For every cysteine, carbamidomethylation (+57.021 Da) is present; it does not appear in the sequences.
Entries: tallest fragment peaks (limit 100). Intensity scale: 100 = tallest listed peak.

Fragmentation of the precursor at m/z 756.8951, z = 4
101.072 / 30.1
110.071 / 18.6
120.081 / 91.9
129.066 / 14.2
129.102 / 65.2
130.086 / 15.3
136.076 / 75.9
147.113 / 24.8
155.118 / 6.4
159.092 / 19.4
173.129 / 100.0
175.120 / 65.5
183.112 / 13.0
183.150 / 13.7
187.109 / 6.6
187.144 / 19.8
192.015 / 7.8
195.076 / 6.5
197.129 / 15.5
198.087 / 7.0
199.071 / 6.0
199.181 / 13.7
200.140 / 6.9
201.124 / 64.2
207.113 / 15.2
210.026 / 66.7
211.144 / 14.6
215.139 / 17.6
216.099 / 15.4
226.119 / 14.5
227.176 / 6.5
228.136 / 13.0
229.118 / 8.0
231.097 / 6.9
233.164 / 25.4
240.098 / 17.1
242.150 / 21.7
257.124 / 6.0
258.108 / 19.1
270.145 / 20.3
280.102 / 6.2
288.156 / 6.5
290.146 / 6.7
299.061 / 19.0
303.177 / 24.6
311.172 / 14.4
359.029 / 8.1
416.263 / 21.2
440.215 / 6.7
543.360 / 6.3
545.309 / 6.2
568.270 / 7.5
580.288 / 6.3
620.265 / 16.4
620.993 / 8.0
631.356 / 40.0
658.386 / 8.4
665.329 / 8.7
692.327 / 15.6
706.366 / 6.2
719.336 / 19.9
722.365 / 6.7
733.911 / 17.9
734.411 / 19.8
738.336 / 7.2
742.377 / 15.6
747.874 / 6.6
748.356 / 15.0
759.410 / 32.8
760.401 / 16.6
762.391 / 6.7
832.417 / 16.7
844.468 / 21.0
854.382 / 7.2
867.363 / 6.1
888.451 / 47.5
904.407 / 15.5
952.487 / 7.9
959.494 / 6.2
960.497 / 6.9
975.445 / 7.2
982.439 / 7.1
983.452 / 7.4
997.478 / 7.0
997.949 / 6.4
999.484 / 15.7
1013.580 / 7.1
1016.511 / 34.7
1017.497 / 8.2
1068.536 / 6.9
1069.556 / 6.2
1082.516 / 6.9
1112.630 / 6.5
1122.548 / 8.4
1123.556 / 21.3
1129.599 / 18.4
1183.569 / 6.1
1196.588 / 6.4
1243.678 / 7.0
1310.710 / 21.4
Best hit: SLSFPQHSLAQQENLTILQEQSQIQR with an M+1 precursor (prob. 0.90)
Molecular formula: C130H211N39O44; Theoretical neutral mass: 3022.5472 Da; Matched intensity: 39%; Protein's organism: Homo sapiens; Order taken from the database: S1-L2, F4-A10, Q12-I17, S22-Q23
Explained peaks: [(101.072, "imm Q"), (110.071, "imm H"), (120.081, "imm F"), (173.129, "a2"), (175.120, "y1"), (183.112, "b2-H2O"), (201.124, "b2"), (270.145, "b3-H2O"), (288.156, "b3"), (303.177, "y2"), (416.263, "y3"), (631.356, "y5"), (742.377, "y6-NH3"), (759.410, "y6"), (832.417, "b15-NH3++"), (888.451, "y7"), (999.484, "y8-NH3"), (1016.511, "y8"), (1068.536, "b10"), (1129.599, "y9"), (1196.588, "b11")]

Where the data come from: Sampled organism(s): Homo sapiens. Centrosomes purified from human material in two independent preparations; proteins analysed by nanoLC-MS/MS on a Q Exactive. The sample: material: purified centrosomes; extract: centrosome fraction; method: nanoLC-MS/MS, Q Exactive. Digestion was done with trypsin. Fragmentation was carried out by HCD.